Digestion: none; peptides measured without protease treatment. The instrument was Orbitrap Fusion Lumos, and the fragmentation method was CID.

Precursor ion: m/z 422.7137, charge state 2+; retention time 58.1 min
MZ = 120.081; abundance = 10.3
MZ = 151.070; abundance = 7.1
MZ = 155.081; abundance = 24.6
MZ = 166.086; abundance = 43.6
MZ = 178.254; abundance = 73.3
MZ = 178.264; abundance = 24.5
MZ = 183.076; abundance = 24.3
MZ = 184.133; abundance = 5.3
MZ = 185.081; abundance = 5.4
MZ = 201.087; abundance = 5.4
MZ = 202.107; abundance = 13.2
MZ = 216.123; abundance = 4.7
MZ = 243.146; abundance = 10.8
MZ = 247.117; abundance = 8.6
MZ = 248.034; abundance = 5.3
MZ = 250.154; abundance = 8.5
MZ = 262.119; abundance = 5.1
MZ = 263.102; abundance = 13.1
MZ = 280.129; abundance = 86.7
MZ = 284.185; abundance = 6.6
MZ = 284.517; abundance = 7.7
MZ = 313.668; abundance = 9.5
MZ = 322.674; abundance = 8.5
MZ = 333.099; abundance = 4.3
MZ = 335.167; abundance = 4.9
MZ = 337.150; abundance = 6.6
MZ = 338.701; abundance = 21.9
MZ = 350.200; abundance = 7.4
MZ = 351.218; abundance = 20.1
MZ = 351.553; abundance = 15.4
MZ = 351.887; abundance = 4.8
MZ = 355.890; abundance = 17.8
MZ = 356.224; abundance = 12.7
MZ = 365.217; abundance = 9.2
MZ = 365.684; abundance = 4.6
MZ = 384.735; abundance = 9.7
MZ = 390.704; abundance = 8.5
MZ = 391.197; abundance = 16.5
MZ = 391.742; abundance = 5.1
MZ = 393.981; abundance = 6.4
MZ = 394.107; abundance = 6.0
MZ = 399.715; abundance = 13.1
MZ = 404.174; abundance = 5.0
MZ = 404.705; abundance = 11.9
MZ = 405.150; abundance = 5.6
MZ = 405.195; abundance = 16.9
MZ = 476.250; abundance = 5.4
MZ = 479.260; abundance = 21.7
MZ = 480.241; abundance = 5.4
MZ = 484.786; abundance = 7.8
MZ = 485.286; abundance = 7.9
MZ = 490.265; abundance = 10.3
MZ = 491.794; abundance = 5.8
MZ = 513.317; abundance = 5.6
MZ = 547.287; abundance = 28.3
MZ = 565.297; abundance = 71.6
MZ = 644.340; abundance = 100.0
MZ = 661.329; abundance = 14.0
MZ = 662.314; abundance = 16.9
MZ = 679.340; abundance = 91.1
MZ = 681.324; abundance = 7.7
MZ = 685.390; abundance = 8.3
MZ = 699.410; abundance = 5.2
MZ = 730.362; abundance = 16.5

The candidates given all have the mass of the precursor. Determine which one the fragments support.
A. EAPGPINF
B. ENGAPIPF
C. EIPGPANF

Final answer: A, EAPGPINF.

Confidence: 0.99
Fragment assignments: 120.08 = imm. F | 155.08 = int PG | 166.09 = y_1 | 183.08 = b_2-18 | 201.09 = b_2 | 262.12 = y_2-18 | 263.10 = y_2-17 | 280.13 = y_2 | 337.15 = b_4-18 | 365.22 = int PGPI | 479.26 = int PGPIN | 490.27 = y_4 | 547.29 = y_5 | 565.30 = b_6 | 644.34 = y_6 | 661.33 = b_7-18 | 662.31 = b_7-17 | 679.34 = b_7